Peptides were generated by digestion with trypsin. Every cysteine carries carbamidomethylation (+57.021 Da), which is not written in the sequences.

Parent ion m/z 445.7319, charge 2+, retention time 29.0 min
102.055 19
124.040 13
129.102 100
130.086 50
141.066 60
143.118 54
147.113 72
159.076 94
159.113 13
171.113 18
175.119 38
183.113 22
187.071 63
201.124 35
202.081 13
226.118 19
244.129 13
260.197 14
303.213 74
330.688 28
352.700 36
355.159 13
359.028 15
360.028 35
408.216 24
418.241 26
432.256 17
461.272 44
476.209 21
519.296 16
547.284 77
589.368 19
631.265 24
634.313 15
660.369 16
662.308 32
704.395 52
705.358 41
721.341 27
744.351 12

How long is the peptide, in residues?
8 amino acid residues.

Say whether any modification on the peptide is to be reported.
Modifications to report: none.

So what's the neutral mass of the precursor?
It comes to 889.449 Da, via (m/z − 1.00728) × 2.

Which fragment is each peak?
* 147.113 = y1
* 260.197 = y2
* 461.272 = y4
* 589.368 = y5
* 704.395 = y6
* 352.700 = y6^2
* 187.071 = b2
* 631.265 = b6
* 744.351 = b7
* 129.102 = y1-H2O
* 130.086 = y1-NH3
* 408.216 = y7-H2O^2
* 159.076 = a2
* 102.055 = imm E

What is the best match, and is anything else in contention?
GEDKSNIK, 99%

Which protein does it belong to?
Hemoglobin subunit alpha (Hba, P01942), residues 5 to 12; the same sequence is also encoded elsewhere (other genes: 7).